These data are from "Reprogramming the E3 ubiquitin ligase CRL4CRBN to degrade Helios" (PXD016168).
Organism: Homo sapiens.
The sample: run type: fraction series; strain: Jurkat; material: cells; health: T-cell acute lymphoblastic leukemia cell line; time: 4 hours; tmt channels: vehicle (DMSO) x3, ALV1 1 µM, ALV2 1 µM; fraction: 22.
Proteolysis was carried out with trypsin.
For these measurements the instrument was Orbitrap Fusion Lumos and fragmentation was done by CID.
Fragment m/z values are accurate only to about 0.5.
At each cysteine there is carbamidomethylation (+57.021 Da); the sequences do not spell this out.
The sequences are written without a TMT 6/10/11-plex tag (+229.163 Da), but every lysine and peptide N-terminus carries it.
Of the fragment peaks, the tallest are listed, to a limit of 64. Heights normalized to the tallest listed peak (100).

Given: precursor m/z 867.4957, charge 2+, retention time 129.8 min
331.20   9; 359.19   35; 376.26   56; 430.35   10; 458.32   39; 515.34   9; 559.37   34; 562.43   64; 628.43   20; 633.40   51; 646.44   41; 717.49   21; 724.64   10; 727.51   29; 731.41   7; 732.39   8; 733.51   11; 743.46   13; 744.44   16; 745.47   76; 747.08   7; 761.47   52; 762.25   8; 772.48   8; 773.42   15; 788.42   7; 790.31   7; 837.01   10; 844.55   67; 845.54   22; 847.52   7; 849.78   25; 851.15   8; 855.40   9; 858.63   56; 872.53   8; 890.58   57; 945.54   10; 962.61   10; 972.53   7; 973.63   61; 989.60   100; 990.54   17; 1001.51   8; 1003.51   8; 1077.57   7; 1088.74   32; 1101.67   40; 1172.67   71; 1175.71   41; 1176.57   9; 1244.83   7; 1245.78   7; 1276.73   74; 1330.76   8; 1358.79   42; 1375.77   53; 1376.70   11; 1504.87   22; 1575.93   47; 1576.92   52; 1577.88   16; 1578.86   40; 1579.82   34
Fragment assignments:
a1 331.20
b1 359.19
y1 376.26
a2 430.35
b2 458.32
b3 559.37
y2 562.43
b4-H2O 628.43
y3 633.40
b4 646.44
a5 717.49
b5-H2O 727.51
y4-H2O 743.46
y4-NH3 744.44
b5 745.47
y4 761.47
b6 844.55
b6 isotope 845.54
prec-H2O++ 858.63
y5-H2O 872.53
y5 890.58
a7 945.54
y6-NH3 972.53
b7 973.63
y6 989.60
y6 isotope 990.54
y7 1088.74
b8 1101.67
b9 1172.67
y8 1175.71
y8 isotope 1176.57
y9 1276.73
a10 1330.76
b10 1358.79
y10 1375.77
y10 isotope 1376.70
Putative peptide: EVTSVVEQAWK (0.99)
Theoretical neutral mass: 1732.9765 Da | Bonds covered: 10 of 10 | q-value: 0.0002 | Protein: Sacsin (SACS, Q9NZJ4) | Protein positions: 4309-4319 | Taxon: Homo sapiens | Measured neutral mass: 1732.977 Da | Order taken from the database: none